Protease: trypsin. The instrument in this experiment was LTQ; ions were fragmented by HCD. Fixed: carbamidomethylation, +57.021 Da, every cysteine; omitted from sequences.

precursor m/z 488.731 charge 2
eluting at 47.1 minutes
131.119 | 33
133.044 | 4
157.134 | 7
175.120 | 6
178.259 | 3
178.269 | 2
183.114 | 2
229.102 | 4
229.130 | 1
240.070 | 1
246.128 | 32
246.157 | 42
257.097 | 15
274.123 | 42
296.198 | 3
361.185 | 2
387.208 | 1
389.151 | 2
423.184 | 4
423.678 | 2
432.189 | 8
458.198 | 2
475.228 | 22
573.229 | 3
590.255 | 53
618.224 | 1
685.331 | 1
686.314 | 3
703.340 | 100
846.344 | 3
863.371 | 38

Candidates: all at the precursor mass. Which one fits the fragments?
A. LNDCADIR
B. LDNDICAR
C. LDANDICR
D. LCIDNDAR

Chosen: D (LCIDNDAR). Ion types: b and y; matched: 3 for A, 4 for B, 3 for C and 10 for D.

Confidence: confident, 99%
Peaks accounted for: 133.044: imm C(cam) | 175.120: y1 | 229.130: y2-NH3 | 246.128: a2 | 246.157: y2 | 274.123: b2 | 361.185: y3 | 387.208: b3 | 389.151: int. CID | 423.184: y7-H2O^2 | 423.678: y7-NH3^2 | 432.189: y7^2 | 458.198: y4-NH3 | 475.228: y4 | 573.229: y5-NH3 | 590.255: y5 | 685.331: y6-H2O | 686.314: y6-NH3 | 703.340: y6 | 846.344: y7-NH3 | 863.371: y7